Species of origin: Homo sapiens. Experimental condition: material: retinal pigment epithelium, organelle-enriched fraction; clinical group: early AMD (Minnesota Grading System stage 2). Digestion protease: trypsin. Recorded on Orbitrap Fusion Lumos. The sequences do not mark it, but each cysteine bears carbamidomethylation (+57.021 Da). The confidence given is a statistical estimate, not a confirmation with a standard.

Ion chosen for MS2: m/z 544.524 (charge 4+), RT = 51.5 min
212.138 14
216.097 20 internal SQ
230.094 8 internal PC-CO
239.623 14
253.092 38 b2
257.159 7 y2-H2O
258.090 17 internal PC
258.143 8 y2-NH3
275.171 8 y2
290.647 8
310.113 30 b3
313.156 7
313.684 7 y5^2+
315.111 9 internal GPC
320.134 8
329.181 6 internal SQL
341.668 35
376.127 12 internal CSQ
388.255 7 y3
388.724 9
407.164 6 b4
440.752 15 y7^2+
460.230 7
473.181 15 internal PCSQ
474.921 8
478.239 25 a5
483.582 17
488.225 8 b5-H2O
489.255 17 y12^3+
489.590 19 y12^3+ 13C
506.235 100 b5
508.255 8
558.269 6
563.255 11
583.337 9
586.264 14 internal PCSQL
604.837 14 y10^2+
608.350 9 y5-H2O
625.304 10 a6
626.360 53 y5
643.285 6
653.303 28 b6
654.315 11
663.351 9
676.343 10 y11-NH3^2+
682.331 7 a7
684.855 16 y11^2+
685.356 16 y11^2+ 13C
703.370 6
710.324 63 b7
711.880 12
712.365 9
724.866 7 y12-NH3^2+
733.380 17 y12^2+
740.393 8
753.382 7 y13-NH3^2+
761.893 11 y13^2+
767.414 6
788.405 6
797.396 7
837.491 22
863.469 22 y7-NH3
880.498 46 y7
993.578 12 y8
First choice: DHGPVFGPCSQLPR(cit)HTLQK [0.90]
Molecular formula: C95H147N29O28S
Share of listed intensity explained: 74%
Bond coverage: 13 of 18
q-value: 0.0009